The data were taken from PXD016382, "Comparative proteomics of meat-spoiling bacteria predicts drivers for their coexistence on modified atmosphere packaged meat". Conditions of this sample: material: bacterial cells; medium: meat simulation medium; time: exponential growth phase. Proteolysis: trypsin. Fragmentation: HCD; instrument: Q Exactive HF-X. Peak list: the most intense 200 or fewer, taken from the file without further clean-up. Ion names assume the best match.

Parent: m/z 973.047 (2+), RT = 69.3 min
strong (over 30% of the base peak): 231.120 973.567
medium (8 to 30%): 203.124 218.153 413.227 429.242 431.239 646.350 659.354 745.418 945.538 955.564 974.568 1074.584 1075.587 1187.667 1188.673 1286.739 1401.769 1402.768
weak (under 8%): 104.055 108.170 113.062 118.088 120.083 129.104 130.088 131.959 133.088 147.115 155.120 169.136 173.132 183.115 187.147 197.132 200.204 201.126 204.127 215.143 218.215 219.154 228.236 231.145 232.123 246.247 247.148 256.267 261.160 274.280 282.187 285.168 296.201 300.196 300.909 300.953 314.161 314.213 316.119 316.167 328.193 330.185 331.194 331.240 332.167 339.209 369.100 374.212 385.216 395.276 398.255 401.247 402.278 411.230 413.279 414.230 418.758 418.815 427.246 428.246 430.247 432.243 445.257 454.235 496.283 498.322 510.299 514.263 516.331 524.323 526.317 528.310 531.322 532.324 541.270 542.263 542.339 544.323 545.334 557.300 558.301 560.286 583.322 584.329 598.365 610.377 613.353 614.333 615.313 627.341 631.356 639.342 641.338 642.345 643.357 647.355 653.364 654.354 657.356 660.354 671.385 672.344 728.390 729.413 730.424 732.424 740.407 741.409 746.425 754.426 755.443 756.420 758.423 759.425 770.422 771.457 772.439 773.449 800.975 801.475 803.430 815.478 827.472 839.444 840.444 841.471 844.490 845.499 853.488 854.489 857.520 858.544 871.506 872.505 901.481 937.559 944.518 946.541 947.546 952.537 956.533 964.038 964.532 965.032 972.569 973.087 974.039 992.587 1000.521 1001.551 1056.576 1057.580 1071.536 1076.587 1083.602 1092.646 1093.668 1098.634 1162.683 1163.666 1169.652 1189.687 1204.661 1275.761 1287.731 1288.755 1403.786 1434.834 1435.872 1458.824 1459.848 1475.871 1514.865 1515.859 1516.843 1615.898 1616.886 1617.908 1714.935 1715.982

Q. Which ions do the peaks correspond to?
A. 147.115 [y1], 218.153 [y2], 331.240 [y3], 402.278 [y4], 531.322 [y5], 646.350 [y6], 745.418 [y7], 844.490 [y8], 945.538 [y9], 1074.584 [y10], 1187.667 [y11], 1286.739 [y12], 1401.769 [y13], 1514.865 [y14], 1615.898 [y15], 231.120 [b2], 431.239 [b4], 544.323 [b5], 659.354 [b6], 758.423 [b7], 871.506 [b8], 129.104 [y1-H2O], 130.088 [y1-NH3], 201.126 [y2-NH3], 314.213 [y3-NH3], 728.390 [y7-NH3], 1056.576 [y10-H2O], 1169.652 [y11-H2O], 413.227 [b4-H2O], 526.317 [b5-H2O], 641.338 [b6-H2O], 740.407 [b7-H2O], 203.124 [a2], 516.331 [a5], 631.356 [a6], 730.424 [a7], 964.038 [p-H2O 2+], 964.532 [p-NH3 2+], 187.147 [internal TL-CO], 197.132 [internal TL-H2O], 215.143 [internal TL], 282.187 [internal TVV-H2O], 300.196 [internal TVV], 316.119 [internal DEA], 328.193 [internal LDV], 332.167 [internal MVT], 385.216 [internal EAIA], 429.242 [internal VTLD], 445.257 [internal MVTL], 104.055 [M immonium], 204.127 [a2 isotope], 232.123 [b2 isotope], 414.230 [b4-H2O isotope], 430.247 [internal VTLD isotope], 432.243 [b4 isotope], 532.324 [y5 isotope], 642.345 [b6-H2O isotope], 647.355 [y6 isotope], 660.354 [b6 isotope], 741.409 [b7-H2O isotope], 746.425 [y7 isotope], 759.425 [b7 isotope], 845.499 [y8 isotope], 872.505 [b8 isotope], 946.541 [y9 isotope], 947.546 [y9 2nd isotope], 965.032 [p-NH3 2+ isotope], 1057.580 [y10-H2O isotope], 1075.587 [y10 isotope], 1076.587 [y10 2nd isotope], 1188.673 [y11 isotope], 1287.731 [y12 isotope], 1402.768 [y13 isotope], 1515.859 [y14 isotope]

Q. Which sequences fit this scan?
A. VMVTLDVLETVVDEAIAK - 99%

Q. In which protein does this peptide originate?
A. GTP cyclohydrolase 1 type 2 homolog (BTBSAS_230030, A0A2X0Q454, Brochothrix thermosphacta), residues 40 to 57 (other genes whose proteins hold it: 1).

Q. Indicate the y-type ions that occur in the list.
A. y1, y2, y3, y4, y5, y6, y7, y8, y9, y10, y11, y12, y13, y14 and y15.

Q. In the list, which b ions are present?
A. b2, b4, b5, b6, b7 and b8.

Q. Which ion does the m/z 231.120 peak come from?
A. The m/z 231.120 peak is b2, meaning the first 2 residues (VM), charge 1+.